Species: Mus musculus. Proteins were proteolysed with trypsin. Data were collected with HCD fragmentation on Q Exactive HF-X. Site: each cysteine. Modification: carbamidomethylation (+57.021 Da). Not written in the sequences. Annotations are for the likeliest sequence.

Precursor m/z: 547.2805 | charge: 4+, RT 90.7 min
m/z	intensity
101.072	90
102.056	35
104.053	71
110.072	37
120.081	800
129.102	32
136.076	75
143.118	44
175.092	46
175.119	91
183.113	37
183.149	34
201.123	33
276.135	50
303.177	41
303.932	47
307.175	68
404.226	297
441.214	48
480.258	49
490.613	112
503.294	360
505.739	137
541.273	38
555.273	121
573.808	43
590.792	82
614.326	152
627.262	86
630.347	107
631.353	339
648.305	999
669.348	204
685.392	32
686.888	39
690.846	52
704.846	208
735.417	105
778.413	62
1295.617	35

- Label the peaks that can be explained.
  175.119 -> y1 +R, 303.177 -> y2 +Q, 404.226 -> y3 +T, 503.294 -> y4 +V, 631.353 -> y5 +Q, 669.348 -> b5, 441.214 -> b7^2 +PD, 505.739 -> b8^2 +E, 555.273 -> b9^2 +V, 590.792 -> b10^2 +A, 648.305 -> b11^2 +D, 704.846 -> b12^2 +L, 614.326 -> y5-NH3, 307.175 -> y5-H2O^2, 183.113 -> int VT-H2O, 201.123 -> int VT, 276.135 -> int FQ, 627.262 -> int PDEVAD, 101.072 -> immonium Q, 102.056 -> immonium E, 110.072 -> immonium H, 120.081 -> immonium F

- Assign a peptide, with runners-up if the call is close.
  FRDLHPDEVADLFQVTQR, 99%